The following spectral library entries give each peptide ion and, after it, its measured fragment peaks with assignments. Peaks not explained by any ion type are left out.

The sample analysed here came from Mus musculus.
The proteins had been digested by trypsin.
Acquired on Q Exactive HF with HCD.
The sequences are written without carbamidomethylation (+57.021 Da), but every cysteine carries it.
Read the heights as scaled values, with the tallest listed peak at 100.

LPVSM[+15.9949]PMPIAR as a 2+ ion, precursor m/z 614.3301
684.381	100 y6
854.454	55 y8-CH4SO
211.143	46 b2
175.118	44 y1
183.149	41 a2
918.454	34 y8
284.160	16 int. PVS
456.291	11 y4
767.416	11 y7-CH4SO
557.791	8 y10²⁺
831.414	7 y7
292.200	6 b3-H2O
1114.577	5 y10
158.092	5 y1-NH3
How sure: 99%

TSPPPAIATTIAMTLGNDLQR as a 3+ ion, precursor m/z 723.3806
702.351	100 y6
916.480	36 y8
815.434	35 y7
416.260	22 y3
1118.555	22 y10
1047.518	22 y9
175.118	22 y1
185.128	21 int. AI
256.165	20 int. AIA
645.329	20 y5
476.286	17 int. PPPAI
161.091	15 a2
187.144	14 int. TI-CO
189.086	14 b2
363.204	11 int. PPPA
157.133	10 int. AI-CO
547.323	10 int. PPPAIA
286.120	9 int. AMT-H2O
303.175	9 y2
215.084	7 int. MT-H2O
215.138	7 int. TI
531.284	6 y4
169.096	6 int. PA
1100.542	6 y10-H2O
685.321	6 y6-NH3
379.233	5 int. PPAI
919.484	5 b10-H2O
304.132	3 int. AMT
268.131	3 b3-H2O
266.149	3 y4²⁺
233.093	3 int. MT
400.180	3 int. LGND
195.112	3 int. PP
How sure: 99%

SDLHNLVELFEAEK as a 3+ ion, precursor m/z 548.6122
120.081	100 imm(F)
680.334	92 b6
567.251	76 b5
623.302	72 y5
347.192	65 y3
147.112	53 y1
865.427	53 y7
129.102	42 y1-H2O
277.117	38 int. FE
476.235	37 y4
736.386	35 y6
258.144	28 y2-H2O
130.086	27 y1-NH3
276.155	25 y2
453.208	24 b4
652.340	24 a6
779.404	23 b7
215.139	21 int. EL-CO
233.164	21 int. LF-CO
365.194	21 int. LHN
458.222	20 y4-H2O
348.153	20 int. FEA
908.441	17 b8
251.149	17 int. LH
252.108	16 int. HN
243.134	15 int. EL
847.419	15 y7-H2O
201.086	15 int. EA
390.201	14 b7²⁺
249.122	13 int. FE-CO
261.158	12 int. LF
663.306	10 b6-NH3
203.065	10 b2
425.212	9 a4
539.255	9 a5
366.177	9 int. DLH
173.092	8 int. EA-CO
229.116	8 int. DL
How sure: 99%

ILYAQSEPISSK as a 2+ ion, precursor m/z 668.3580
199.180	100 a2
531.312	90 y5
136.075	89 imm(Y)
227.175	62 b2
129.102	46 y1-H2O
147.113	44 y1
747.390	35 y7
321.175	31 y3
946.488	30 y9
1109.547	30 y10
130.086	26 y1-NH3
875.439	23 y8
207.112	20 int. YA-CO
235.107	10 int. YA
390.237	9 b3
858.422	9 y8-NH3
234.144	7 y2
201.122	6 int. IS
929.450	6 y9-NH3
183.149	6 int. PI-CO
429.224	6 y8-H2O²⁺
211.143	5 int. PI
How sure: 99%

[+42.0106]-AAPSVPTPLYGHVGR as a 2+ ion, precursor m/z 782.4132
1096.584	100 b11
167.081	38 b2-H2O
351.165	29 b4-H2O
266.149	28 int. PSV-H2O
185.091	22 b2
898.491	17 y8
450.236	9 b5-H2O
449.746	9 y8²⁺
282.144	9 b3
157.097	8 a2
688.350	8 y6
525.284	6 y5
136.075	6 imm(Y)
284.159	6 int. PSV
175.118	5 y1
1079.554	5 y10-NH3
1282.685	5 y12
199.106	5 int. PT
232.138	4 y2
197.126	3 int. VP
369.176	3 b4
999.526	3 y9
169.096	2 int. AP
169.133	2 int. VP-CO
171.112	2 int. PT-CO
211.143	2 int. PL
548.798	2 y10²⁺
183.148	2 int. PL-CO
141.102	2 int. AP-CO
1379.726	2 y13
341.180	1 a4
254.148	1 a3
How sure: 99%

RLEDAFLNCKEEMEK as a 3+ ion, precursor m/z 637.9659
732.364	100 b6
120.081	93 imm(F)
129.102	85 y1-H2O
585.297	76 b5
147.112	56 y1
514.262	52 b4
130.086	38 y1-NH3
704.372	26 a6
215.139	26 int. LE-CO
665.278	24 y5
258.144	22 y2-H2O
959.494	21 b8
1067.444	20 y8
793.376	17 y6
953.401	15 y7
477.208	15 y7²⁺
276.155	14 y2
407.195	14 y3
225.122	13 int. LE-H2O
1050.412	12 y8-NH3
536.238	12 y4
133.043	11 imm(C(cam))
753.349	11 b12²⁺
1119.518	10 b9
647.268	10 y5-H2O
518.225	9 y4-H2O
228.133	8 int. LN
680.322	8 b11-NH3²⁺
259.092	7 int. EE
261.088	7 int. EM
632.293	7 precursor-NH3³⁺
497.230	7 b4-NH3
243.133	6 int. LE
How sure: 99%